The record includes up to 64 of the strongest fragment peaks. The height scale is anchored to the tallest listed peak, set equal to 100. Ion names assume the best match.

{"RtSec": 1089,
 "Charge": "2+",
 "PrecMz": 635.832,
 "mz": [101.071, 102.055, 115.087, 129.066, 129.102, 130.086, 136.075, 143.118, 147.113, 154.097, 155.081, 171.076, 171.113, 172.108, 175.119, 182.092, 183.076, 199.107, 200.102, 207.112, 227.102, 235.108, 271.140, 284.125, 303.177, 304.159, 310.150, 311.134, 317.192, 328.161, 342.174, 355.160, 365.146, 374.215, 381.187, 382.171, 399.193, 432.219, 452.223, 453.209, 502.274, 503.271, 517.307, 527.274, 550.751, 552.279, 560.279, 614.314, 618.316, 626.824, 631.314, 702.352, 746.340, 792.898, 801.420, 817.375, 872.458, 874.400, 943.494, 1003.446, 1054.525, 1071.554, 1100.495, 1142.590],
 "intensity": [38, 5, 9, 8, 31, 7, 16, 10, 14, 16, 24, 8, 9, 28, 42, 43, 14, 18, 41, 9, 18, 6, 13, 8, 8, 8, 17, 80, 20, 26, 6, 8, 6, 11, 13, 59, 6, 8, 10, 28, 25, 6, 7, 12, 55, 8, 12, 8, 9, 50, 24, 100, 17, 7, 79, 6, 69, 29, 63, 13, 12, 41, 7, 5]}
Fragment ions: 175.119 = y1, 303.177 = y2, 374.215 = y3, 502.274 = y4, 631.314 = y5, 702.352 = y6, 801.420 = y7, 872.458 = y8, 943.494 = y9, 1071.554 = y10, 1142.590 = y11, 200.102 = b2, 328.161 = b3, 1054.525 = y10-NH3, 527.274 = y10-H2O++, 182.092 = b2-H2O, 183.076 = b2-NH3, 310.150 = b3-H2O, 311.134 = b3-NH3, 381.187 = b4-H2O, 382.171 = b4-NH3, 452.223 = b5-H2O, 453.209 = b5-NH3, 552.279 = b6-NH3, 101.071 = a1, 172.108 = a2, 626.824 = precursor-H2O++, 143.118 = internal AV-CO, 171.113 = internal AV, 271.140 = internal AQA, 342.174 = internal AQAA, 102.055 = E immonium
Proposed peptide: QAQAAVAEQAQR
Certainty: 0.99
Mods: none
Elemental formula: C51H87N19O19
Calculated monoisotopic mass: 1269.6426 Da
Bond coverage: 11 of 11
Order not shown by the fragments: none

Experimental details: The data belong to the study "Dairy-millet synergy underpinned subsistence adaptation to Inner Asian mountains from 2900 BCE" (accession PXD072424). Experimental condition: organism: Homo sapiens; material: dental calculus; extract: EDTA demineralization, FASP tryptic digest. Protease: trypsin. Analysis was carried out on Q Exactive HF.